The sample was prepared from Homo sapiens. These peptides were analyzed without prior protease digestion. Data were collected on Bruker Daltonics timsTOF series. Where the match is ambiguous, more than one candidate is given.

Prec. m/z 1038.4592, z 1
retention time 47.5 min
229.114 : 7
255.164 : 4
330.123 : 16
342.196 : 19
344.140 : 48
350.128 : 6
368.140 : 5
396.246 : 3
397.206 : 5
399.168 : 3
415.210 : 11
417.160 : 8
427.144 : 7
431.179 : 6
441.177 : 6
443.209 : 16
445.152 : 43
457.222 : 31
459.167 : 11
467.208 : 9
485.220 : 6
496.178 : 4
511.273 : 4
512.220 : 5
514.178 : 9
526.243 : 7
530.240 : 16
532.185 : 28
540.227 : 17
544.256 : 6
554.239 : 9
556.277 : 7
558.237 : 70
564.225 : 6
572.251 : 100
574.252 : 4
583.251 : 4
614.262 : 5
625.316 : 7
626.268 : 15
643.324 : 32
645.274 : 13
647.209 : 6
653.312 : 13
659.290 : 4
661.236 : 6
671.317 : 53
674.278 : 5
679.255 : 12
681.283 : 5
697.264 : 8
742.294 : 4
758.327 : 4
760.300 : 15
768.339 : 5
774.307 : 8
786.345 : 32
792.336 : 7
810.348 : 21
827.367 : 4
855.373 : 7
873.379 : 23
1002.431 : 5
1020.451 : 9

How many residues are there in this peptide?
It has 9 residues.

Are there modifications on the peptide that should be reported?
No, none.

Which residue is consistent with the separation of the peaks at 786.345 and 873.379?
Gap: 87.034 | Match: serine (S) | Residue mass: 87.032

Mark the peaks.
229.11 -> b2, 330.12 -> int. DDV, 342.20 -> b3, 344.14 -> int. IDD, 350.13 -> y3-H2O, 368.14 -> y3, 417.16 -> int. DVDS, 443.21 -> int. IDDV, 445.15 -> int. DDVD, 457.22 -> b4, 467.21 -> y4, 544.26 -> a5, 554.24 -> b5-H2O, 564.23 -> y5-H2O, 572.25 -> b5, 643.32 -> a6, 653.31 -> b6-H2O, 671.32 -> b6, 679.26 -> y6-H2O, 697.26 -> y6, 768.34 -> b7-H2O, 786.35 -> b7, 792.34 -> y7-H2O, 810.35 -> y7, 855.37 -> b8-H2O, 873.38 -> b8, 1020.45 -> precursor-H2O

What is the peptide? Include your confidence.
DIIDDVDSF (0.99)

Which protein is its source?
Phosphoribosyl pyrophosphate synthase-associated protein 2 (PRPSAP2, O60256), residues 270 to 278.

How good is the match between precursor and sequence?
From the calculated m/z, 1038.4626, an error of -3.3 ppm follows.

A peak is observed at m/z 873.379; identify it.
Ion: b8. m/z: 873.379. Corresponds to the first 8 residues (DIIDDVDS), charge 1+.

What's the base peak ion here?
The ion b5 accounts for m/z 572.251: the first 5 residues (DIIDD), charge 1+.